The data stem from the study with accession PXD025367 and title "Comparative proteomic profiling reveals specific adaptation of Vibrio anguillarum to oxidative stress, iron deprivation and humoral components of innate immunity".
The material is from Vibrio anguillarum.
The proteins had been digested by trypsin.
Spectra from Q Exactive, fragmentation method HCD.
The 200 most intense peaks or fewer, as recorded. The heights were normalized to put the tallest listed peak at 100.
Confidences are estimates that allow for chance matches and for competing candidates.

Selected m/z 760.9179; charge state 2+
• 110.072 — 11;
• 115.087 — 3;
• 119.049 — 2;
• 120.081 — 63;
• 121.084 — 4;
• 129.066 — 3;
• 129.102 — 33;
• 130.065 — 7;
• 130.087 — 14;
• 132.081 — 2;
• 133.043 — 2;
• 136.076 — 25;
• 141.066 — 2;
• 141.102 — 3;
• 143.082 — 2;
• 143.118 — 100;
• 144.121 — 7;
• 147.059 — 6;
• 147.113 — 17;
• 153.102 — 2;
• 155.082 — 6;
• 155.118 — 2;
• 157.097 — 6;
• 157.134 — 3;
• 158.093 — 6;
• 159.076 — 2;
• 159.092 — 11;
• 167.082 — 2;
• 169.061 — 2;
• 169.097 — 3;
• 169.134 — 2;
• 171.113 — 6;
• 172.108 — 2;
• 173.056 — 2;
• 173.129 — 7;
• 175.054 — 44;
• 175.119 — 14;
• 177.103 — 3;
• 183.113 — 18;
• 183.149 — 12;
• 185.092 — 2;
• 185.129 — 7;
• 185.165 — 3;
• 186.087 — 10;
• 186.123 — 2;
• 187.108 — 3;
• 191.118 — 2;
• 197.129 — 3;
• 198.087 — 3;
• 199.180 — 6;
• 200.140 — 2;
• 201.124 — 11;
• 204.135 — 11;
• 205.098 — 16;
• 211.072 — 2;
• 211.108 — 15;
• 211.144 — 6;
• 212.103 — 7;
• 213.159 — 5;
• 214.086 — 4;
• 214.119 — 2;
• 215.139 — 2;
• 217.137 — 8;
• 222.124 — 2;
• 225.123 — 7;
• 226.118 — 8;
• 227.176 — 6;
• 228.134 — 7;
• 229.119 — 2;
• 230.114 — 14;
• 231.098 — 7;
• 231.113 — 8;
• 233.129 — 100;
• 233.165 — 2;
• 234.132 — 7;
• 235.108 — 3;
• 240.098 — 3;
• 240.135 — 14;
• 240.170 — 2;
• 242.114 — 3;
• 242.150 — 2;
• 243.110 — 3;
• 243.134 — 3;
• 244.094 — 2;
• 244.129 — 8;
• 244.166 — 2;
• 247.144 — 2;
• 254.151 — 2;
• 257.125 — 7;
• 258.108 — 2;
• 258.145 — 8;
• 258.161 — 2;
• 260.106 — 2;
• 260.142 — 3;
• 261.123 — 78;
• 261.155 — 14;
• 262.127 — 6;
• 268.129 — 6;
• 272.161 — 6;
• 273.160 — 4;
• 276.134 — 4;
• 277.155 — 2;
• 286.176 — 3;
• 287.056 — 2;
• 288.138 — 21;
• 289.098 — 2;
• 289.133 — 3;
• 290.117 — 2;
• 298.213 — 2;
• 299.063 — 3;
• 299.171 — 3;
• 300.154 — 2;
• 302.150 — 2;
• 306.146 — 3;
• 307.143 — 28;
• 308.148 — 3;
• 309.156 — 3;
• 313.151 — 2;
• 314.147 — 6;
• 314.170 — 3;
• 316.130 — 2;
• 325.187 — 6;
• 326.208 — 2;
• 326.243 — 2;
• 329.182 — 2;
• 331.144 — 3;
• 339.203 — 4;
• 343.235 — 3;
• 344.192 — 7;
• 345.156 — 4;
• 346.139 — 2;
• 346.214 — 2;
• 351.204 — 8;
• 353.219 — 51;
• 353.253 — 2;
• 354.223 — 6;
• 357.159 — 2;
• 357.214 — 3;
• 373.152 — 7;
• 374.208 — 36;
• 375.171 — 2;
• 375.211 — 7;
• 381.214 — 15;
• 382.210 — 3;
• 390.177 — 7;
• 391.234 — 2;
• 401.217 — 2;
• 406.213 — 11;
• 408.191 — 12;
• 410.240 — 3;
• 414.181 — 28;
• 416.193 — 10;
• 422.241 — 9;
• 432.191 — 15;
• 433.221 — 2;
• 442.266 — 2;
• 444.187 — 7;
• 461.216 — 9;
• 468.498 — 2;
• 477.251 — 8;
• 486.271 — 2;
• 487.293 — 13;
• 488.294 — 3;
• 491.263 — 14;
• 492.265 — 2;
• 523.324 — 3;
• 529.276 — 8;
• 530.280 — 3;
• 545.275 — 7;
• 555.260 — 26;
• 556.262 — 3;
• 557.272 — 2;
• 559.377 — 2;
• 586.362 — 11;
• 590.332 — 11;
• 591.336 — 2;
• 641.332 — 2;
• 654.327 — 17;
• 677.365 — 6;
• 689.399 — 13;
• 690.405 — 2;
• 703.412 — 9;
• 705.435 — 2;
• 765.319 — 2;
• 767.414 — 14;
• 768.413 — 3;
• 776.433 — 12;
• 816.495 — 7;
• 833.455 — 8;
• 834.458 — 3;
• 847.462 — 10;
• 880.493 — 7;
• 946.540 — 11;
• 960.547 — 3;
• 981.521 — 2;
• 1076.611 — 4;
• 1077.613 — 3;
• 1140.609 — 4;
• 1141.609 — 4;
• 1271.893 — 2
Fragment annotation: 147.113 [y1], 261.155 [y2], 408.191 [y3], 555.260 [y4], 654.327 [y5], 767.414 [y6], 880.493 [y7], 1140.609 [y9], 211.108 [b2], 268.129 [b3], 381.214 [b4], 641.332 [b6], 129.102 [y1-H2O], 130.087 [y1-NH3], 244.129 [y2-NH3], 344.192 [y3-CH4SO], 390.177 [y3-H2O], 491.263 [y4-CH4SO], 590.332 [y5-CH4SO], 703.412 [y6-CH4SO], 816.495 [y7-CH4SO], 1076.611 [y9-CH4SO], 183.113 [a2], 240.135 [a3], 353.219 [a4], 326.243 [IIV internal], 374.208 [IPY internal], 487.293 [IPYI internal], 586.362 [PYIIV internal], 120.081 [Imm-F], 136.076 [Imm-Y], 121.084 [Imm-F isotope], 354.223 [a4 isotope], 375.211 [IPY internal isotope], 488.294 [IPYI internal isotope], 492.265 [y4-CH4SO isotope], 556.262 [y4 isotope], 591.336 [y5-CH4SO isotope], 768.413 [y6 isotope], 1077.613 [y9-CH4SO isotope], 1141.609 [y9 isotope]
Candidate sequences:
#1 (pyro)-QVGIPYIIVFM(ox)NK, 98%
Modifications: cyclisation to pyroglutamate on the N-terminus and oxidation on M11; Theoretical neutral mass: 1519.8109 Da; Bond coverage: 10 of 12; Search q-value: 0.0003; Source protein: Elongation factor Tu (tuf, A0A191W0Y9); Location: 125-137; Species: Vibrio anguillarum; Stretches of unproven order: Q1-V2, P5-Y6